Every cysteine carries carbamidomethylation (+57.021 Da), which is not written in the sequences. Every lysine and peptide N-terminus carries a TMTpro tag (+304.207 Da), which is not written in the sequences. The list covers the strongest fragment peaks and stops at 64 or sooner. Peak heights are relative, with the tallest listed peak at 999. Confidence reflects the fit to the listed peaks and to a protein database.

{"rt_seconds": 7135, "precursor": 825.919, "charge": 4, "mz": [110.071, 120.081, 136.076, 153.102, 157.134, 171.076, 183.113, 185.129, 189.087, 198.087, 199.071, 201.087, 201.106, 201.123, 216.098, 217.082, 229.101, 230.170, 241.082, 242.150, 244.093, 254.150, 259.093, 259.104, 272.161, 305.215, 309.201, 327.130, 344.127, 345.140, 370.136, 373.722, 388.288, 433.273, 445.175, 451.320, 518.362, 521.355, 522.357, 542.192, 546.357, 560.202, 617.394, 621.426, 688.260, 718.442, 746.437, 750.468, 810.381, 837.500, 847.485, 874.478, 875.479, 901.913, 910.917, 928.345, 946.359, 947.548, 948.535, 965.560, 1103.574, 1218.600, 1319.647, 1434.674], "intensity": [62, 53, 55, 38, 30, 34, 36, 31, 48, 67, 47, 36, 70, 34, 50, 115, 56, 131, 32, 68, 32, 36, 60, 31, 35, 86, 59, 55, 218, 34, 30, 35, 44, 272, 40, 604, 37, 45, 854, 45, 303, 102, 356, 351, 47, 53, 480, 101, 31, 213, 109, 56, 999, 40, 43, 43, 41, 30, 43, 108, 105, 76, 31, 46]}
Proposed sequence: QLAEEPMDTDQGNSMLSAIQSEVAK
ID confidence: 99%
Modified residues: only the fixed ones; Formula: C126[13C]14H232N32[15N]4O50S2; Bond coverage: 15 of 24; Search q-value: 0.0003; Measured neutral mass: 3299.647 Da; Residues the ladder does not order: P6-M7, Q11-I19
Peak assignments: 157.13 internal LA-CO | 183.11 internal LS-H2O | 185.13 internal LA | 189.09 internal DT-CO | 198.09 internal QS-H2O | 199.07 internal DT-H2O | 201.09 internal AE | 201.11 internal PM-CO | 201.12 internal LS | 216.10 internal QS | 217.08 internal DT | 229.10 internal PM | 241.08 internal EE-H2O | 242.15 internal IQ | 244.09 internal DQ | 254.15 internal LSA-H2O | 259.09 internal EE | 259.10 internal GNS | 272.16 internal LSA | 305.22 tag ion | 327.13 internal TDQ-H2O | 344.13 internal PMD | 345.14 internal TDQ | 433.27 b1 | 445.18 internal PMDT | 451.32 y1 | 518.36 a2 | 522.36 y2 | 546.36 b2 | 560.20 internal PMDTD | 617.39 b3 | 621.43 y3 | 688.26 internal PMDTDQ | 718.44 a4 | 746.44 b4 | 750.47 y4 | 837.50 y5 | 847.49 a5 | 875.48 b5 | 947.55 y6-H2O | 948.54 y6-NH3 | 965.56 y6 | 1103.57 b7 | 1218.60 b8 | 1319.65 b9 | 1434.67 b10

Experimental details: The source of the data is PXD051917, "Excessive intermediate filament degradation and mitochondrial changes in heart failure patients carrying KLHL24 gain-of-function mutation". The biological material was derived from Homo sapiens. The sample was digested using trypsin. Fragmentation by HCD; spectra measured on Orbitrap Exploris 480.